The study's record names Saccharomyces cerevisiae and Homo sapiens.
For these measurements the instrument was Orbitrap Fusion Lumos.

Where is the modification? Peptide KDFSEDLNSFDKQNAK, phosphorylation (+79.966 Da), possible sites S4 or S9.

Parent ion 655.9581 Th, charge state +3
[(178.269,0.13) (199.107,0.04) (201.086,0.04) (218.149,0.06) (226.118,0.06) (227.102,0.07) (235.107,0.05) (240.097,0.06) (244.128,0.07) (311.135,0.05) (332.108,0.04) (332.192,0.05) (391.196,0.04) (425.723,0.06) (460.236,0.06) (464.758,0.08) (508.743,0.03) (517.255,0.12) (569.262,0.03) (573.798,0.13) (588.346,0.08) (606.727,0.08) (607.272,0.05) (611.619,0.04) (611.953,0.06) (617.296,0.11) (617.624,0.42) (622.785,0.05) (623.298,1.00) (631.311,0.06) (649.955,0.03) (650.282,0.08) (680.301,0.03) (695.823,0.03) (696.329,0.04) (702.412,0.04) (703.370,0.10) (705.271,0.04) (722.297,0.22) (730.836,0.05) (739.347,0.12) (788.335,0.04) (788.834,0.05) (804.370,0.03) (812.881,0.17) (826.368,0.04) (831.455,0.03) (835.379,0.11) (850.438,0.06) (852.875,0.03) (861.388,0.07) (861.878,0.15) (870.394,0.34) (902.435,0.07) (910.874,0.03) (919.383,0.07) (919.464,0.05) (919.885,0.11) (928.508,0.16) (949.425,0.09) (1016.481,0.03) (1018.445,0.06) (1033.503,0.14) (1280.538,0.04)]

Modification at S9 explains b6 at 722.297, b7 at 835.379 and b8 at 949.425; modification at S4 does not. The site is S9, and the peptide is written KDFSEDLNS[+79.9663]FDKQNAK.

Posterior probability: 99%
Peak annotations:
| m/z | ion |
|---|---|
| 623.298 | precursor-H3PO4³⁺ |
| 870.394 | y15-H3PO4²⁺ |
| 722.297 | b6 |
| 812.881 | y14-H3PO4²⁺ |
| 1033.503 | y9-H3PO4 |
| 573.798 | y10-H3PO4²⁺ |
| 739.347 | y13-H3PO4²⁺ |
| 517.255 | y9-H3PO4²⁺ |
| 919.885 | y15²⁺ M+1 |
| 835.379 | b7 |
| 703.370 | y6 |
| 949.425 | b8 |
| 588.346 | y5 |
| 650.282 | precursor-NH3³⁺ |
| 919.383 | y15²⁺ |
| 861.388 | b15-H3PO4²⁺ |
| 227.102 | b2-NH3 |
| 244.128 | b2 |
| 850.438 | y7 |
| 631.311 | y11-H3PO4²⁺ |
| 425.723 | y7²⁺ |
| 226.118 | b2-H2O |
| 1018.445 | b9-H3PO4 |
| 218.149 | y2 |
| 788.834 | y13²⁺ M+1 |
| 919.464 | y8-H3PO4 |
| 622.785 | y10²⁺ |
| 235.107 | int(FS) |
| 332.192 | y3 |
| 607.272 | b5 |
| 788.335 | y13²⁺ |
| 332.108 | int(SED) |
| 1280.538 | b11-H3PO4 |
| 391.196 | b3 |
| 705.271 | b6-NH3 |
| 910.874 | y15-NH3²⁺ |
| 680.301 | y11²⁺ |
| 649.955 | precursor-H2O³⁺ |